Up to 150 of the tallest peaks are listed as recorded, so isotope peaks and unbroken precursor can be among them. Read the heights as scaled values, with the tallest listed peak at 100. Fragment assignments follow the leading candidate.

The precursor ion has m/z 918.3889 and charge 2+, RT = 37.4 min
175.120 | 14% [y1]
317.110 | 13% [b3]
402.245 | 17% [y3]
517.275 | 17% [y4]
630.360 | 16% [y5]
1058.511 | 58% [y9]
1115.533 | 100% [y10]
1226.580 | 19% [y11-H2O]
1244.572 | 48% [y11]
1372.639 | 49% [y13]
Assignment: SDNM(+15.99)GAEGPTDDIDINR - secure
Formula: C71H114N22O33S
Matched intensity: 100%
Cleavages seen: 9 of 16
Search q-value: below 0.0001
Stretches of unproven order: S1-N3, G5-A6, P9-D12, I15-N16

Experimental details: Organism of origin: Microbacterium sp. Sample details: strain: HG3. Digestion: trypsin. Acquisition was done on Q Exactive HF.